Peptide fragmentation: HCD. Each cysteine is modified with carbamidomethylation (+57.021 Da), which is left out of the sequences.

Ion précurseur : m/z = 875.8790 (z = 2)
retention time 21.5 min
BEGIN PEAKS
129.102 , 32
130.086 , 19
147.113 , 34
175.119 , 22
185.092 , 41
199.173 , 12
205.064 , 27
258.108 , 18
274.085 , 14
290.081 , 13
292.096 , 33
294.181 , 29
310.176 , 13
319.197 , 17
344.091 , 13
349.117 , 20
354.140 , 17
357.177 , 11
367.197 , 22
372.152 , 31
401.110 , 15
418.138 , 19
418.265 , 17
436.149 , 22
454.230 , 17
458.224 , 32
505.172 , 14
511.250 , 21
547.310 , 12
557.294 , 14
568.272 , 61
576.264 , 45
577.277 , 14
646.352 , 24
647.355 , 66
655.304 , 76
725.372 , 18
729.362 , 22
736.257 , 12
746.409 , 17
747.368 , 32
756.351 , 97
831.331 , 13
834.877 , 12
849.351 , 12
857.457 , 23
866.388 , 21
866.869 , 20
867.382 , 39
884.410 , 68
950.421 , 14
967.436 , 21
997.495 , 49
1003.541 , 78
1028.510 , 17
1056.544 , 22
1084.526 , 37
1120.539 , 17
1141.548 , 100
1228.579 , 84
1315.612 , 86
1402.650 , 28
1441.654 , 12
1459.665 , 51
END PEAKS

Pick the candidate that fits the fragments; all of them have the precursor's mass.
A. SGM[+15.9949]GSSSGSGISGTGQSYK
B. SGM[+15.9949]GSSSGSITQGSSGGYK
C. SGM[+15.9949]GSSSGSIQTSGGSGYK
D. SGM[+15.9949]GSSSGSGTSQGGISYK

C. b and y ions matched: 12 for A, 16 for B, 19 for C and 12 for D.

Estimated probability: 99%
Assigned peaks: 147.113 -> y1, 310.176 -> y2, 367.197 -> y3, 454.230 -> y4, 511.250 -> y5, 568.272 -> y6, 655.304 -> y7, 756.351 -> y8, 884.410 -> y9, 997.495 -> y10, 1084.526 -> y11, 1141.548 -> y12, 1228.579 -> y13, 1315.612 -> y14, 1402.650 -> y15, 1459.665 -> y16, 292.096 -> b3, 349.117 -> b4, 436.149 -> b5, 129.102 -> y1-H2O, 130.086 -> y1-NH3, 1441.654 -> y16-H2O, 274.085 -> b3-H2O, 372.152 -> b5-CH4SO, 418.138 -> b5-H2O, 505.172 -> b6-H2O, 736.257 -> b9-H2O, 866.869 -> prec-H2O^2, 205.064 -> internal GM[+15.9949]